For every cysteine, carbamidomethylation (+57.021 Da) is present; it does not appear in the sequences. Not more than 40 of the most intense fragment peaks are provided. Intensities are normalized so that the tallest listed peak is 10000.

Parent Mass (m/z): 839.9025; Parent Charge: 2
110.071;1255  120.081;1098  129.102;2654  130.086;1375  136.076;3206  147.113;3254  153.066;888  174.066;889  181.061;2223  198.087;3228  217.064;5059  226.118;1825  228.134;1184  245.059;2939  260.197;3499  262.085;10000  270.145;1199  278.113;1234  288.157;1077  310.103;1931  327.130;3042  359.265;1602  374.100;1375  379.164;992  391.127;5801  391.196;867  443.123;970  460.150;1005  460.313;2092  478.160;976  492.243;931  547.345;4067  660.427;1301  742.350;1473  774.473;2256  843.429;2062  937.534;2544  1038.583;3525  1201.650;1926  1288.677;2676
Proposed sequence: M(+15.99)NESYTYNISTVLK [99%]
Modifications: oxidation on M1
Precursor error: -0.9 ppm
Matched intensity: 78%
Bond coverage: 12 of 13
Fragment assignments: b2 at 262.09; b3 at 391.13; y5 at 547.35; y9 at 1038.58; y2 at 260.20; y1 at 147.11; b2-CH4SO at 198.09; imm(Y) at 136.08; b3-CH4SO at 327.13; b2-NH3 at 245.06; y11 at 1288.68; y1-H2O at 129.10; y8 at 937.53; y7 at 774.47; y4 at 460.31; y10 at 1201.65; y3 at 359.27; y1-NH3 at 130.09; b3-NH3 at 374.10; y6 at 660.43; int YN at 278.11; int STV-H2O at 270.15; int NI at 228.13; int STV at 288.16; b4-H2O at 460.15; int TYN at 379.16; b4 at 478.16; int TYNI at 492.24; int YNI at 391.20

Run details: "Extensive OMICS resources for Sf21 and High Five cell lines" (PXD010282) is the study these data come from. Organisms in this study: Spodoptera frugiperda and Trichoplusia ni. Sample conditions: strain: Sf21; material: cells; extract: tryptic peptides, high pH reversed-phase prefractionated; method: MaxQuant Andromeda peak list, HCD FTMS. For digestion, trypsin was used. The software merged each recognised isotope cluster into one peak at charge 1.